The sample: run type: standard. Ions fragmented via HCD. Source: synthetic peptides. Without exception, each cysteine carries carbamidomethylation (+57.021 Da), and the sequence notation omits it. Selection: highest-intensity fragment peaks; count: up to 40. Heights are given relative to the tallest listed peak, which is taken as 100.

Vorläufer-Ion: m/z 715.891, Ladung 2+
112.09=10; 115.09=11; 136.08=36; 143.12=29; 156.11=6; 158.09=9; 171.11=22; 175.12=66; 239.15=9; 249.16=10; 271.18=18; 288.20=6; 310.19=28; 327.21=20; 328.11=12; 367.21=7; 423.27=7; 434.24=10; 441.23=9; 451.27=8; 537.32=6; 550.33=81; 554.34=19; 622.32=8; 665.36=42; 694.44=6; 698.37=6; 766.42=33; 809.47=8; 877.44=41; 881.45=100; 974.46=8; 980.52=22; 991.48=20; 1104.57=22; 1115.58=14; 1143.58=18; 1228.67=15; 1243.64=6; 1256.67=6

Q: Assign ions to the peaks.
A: y1 = 175.12, y2 = 288.20, y3 = 451.27, y4 = 550.33, y5 = 665.36, y7 = 877.44, y8 = 991.48, y9 = 1104.57, b2 = 171.11, b3 = 327.21, b5 = 554.34, b7 = 766.42, b8 = 881.45, b8(2+) = 441.23, b9 = 980.52, b10 = 1143.58, b11 = 1256.67, y1-NH3 = 158.09, y2-NH3 = 271.18, y3-NH3 = 434.24, y8-NH3 = 974.46, y10-NH3 = 1243.64, y10-NH3(2+) = 622.32, b3-NH3 = 310.19, b4-NH3 = 423.27, b5-NH3 = 537.32, a2 = 143.12, a10 = 1115.58, a11 = 1228.67, int PDD = 328.11, imm R-NH3 = 112.09, imm Y = 136.08

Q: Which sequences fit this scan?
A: AVRLNPDDVYIR - 99%

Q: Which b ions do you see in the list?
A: b2, b3, b5, b7, b8, b9, b10 and b11.

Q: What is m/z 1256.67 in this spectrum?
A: m/z 1256.67 is due to b11, that is, the first 11 residues (AVRLNPDDVYI), charge 1+.